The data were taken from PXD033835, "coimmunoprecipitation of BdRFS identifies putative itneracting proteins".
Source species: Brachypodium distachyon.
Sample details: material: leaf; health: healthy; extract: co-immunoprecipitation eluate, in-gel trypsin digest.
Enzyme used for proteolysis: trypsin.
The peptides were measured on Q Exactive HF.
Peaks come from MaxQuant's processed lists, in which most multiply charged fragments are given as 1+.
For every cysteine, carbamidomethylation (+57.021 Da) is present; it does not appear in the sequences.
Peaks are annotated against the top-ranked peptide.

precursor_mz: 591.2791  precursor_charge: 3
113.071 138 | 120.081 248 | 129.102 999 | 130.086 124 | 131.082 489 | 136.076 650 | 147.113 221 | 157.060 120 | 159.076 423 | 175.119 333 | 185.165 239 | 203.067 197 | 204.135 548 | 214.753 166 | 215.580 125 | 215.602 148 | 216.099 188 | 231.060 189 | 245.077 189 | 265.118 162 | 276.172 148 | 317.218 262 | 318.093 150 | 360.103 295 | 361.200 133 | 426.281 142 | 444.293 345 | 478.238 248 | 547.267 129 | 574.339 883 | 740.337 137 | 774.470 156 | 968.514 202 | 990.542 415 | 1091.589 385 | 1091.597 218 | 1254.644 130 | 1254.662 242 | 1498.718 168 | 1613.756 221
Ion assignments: 147.113 y1+ | 204.135 y2+ | 317.218 y3+ | 774.470 y7+ | 990.542 y9+ | 1091.597 y10+ | 1254.662 y11+ | 1498.718 y13+ | 1613.756 y14+ | 159.076 b2+ | 129.102 y1-H2O+ | 130.086 y1-NH3+ | 131.082 a2+ | 318.093 internal-SDD | 360.103 internal-DDE | 136.076 Imm-Y
ID: ASDDEYTSETKEVIGK (confident)
Modifications: none
Chemical formula: C74H118N18O32
Calculated monoisotopic mass: 1770.8160 Da
Precursor error: -0.3 ppm
Intensity explained: 51%
Cleavages seen: 9 of 15
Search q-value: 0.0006
From protein: Photosystem II repair protein PSB27-H1, chloroplastic (LOC100827920, I1H5S8)
Taxon: Brachypodium distachyon
Residues whose order the peaks leave open: A1-S2, D4-E5, S8-E9, T10-V13